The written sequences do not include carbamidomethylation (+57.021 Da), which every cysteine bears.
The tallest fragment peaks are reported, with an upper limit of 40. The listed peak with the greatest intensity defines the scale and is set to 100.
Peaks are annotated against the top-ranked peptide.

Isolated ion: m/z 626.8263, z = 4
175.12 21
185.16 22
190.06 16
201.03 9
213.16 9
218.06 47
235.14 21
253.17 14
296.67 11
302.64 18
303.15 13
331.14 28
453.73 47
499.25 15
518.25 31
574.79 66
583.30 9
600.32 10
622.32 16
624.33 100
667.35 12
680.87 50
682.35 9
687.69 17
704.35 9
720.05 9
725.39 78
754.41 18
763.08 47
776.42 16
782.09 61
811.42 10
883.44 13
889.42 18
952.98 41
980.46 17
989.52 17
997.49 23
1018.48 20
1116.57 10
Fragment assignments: 175.12 [y1] | 185.16 [LV-CO internal] | 190.06 [a2] | 213.16 [LV internal] | 218.06 [b2] | 296.67 [y4++] | 303.15 [a3] | 331.14 [b3] | 453.73 [y7++] | 499.25 [b9++] | 518.25 [y8++] | 574.79 [y9++] | 583.30 [b5-NH3] | 600.32 [b5] | 622.32 [precursor-H2O++++] | 624.33 [y10++] | 680.87 [y11++] | 687.69 [y17+++] | 704.35 [y5-NH3] | 725.39 [y18+++] | 754.41 [b7] | 763.08 [y19+++] | 782.09 [y20+++] | 811.42 [y13++] | 883.44 [b8] | 889.42 [y7-NH3] | 952.98 [y16++] | 980.46 [b9-NH3] | 997.49 [b9] | 1018.48 [y8-NH3]
Matches: {"CGILRPGENFLVLEGQEFNRR": "secure, 99%"}
PTMs: only the fixed ones | Molecular formula: C109H174N34O32S | Theoretical neutral mass: 2503.2754 Da | Precursor mass error: +0.3 ppm | Backbone bonds with an ion: 15 of 20 | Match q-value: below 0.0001 | Protein match: Calcium-transporting ATPase (EmuJ_001191500, A0A068XUQ1) | Location: 698-718 | Observed mass: 2503.276 Da | Order not shown by the fragments: P6-G7, G15-E17, F18-R20

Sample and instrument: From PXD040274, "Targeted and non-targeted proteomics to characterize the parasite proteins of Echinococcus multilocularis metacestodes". Organism: Echinococcus multilocularis. Sample details: material: metacestode vesicle tissue; method: nanoLC C18, Q Exactive, data-dependent label-free. The protease here was trypsin. These are HCD spectra.